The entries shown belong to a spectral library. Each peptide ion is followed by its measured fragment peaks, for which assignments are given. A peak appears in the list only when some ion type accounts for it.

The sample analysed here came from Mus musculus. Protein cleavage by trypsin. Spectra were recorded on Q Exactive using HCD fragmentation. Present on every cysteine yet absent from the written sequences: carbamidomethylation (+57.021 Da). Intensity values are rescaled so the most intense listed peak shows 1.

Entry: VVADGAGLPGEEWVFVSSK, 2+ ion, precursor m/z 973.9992
147.112|0.062 [y1]
171.149|0.249 [a2]
199.144|0.212 [b2]
244.092|0.123 [int(ADG)]
284.124|0.084 [int(PGE)]
299.171|0.103 [int(GAGL)]
315.130|0.094 [int(ADGA)]
321.176|0.179 [y3]
343.161|0.077 [int(VADG)]
413.166|0.076 [int(PGEE)]
420.245|0.063 [y4]
513.267|0.062 [b6]
567.314|0.203 [y5]
570.291|0.082 [b7]
599.246|0.099 [int(PGEEW)]
666.380|0.118 [y6]
683.374|0.063 [b8]
698.313|0.149 [int(PGEEWV)]
1246.610|0.067 [y11-H2O]
1264.623|1.000 [y11]
1434.736|0.136 [y13]
Probability: 0.99

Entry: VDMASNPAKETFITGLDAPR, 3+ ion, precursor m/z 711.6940
175.118|0.081 [y1]
187.108|0.121 [a2]
215.103|0.189 [b2]
297.191|0.121 [int(PAK)]
343.208|0.464 [y3]
346.143|0.108 [b3]
458.237|0.251 [y4]
571.320|0.148 [y5]
618.249|0.094 [b6]
628.339|0.838 [y6]
729.389|1.000 [y7]
842.478|0.348 [y8]
858.952|0.135 [y16++]
1090.596|0.107 [y10]
1219.637|0.162 [y11]
1291.599|0.208 [b12]
Probability: 0.99